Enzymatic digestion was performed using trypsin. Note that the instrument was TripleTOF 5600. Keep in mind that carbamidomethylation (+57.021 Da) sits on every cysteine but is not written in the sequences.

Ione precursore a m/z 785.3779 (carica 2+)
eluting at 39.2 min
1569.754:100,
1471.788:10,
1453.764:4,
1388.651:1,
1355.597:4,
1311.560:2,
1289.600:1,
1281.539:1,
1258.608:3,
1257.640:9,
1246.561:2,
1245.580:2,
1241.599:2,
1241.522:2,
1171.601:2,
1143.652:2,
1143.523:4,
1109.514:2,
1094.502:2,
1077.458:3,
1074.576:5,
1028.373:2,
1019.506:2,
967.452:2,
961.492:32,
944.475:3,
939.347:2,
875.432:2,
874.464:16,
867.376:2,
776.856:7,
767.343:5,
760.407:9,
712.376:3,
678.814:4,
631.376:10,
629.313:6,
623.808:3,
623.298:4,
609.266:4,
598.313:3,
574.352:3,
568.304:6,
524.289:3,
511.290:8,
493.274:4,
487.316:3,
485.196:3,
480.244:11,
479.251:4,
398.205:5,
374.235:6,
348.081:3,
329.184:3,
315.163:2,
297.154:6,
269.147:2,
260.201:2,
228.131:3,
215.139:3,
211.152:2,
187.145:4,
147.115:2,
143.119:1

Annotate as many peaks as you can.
{"1569.754": "p", "961.492": "y9", "874.464": "y8", "631.376": "y6", "1257.640": "y12-H3PO4", "760.407": "y7", "511.290": "b5-H3PO4", "776.856": "p-NH3^2", "374.235": "y3", "629.313": "y12-H3PO4^2", "1074.576": "y10", "398.205": "b4-H3PO4", "1355.597": "y12", "187.145": "a2", "609.266": "b5", "598.313": "b6-H3PO4", "215.139": "b2", "574.352": "y5", "329.184": "b3", "487.316": "y4", "712.376": "b7-H3PO4", "944.475": "y9-NH3", "1241.599": "y11", "147.115": "y1", "260.201": "y2"}

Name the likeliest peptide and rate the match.
TLNS[Phospho]LSNEGSLNIK
Conf.: 99%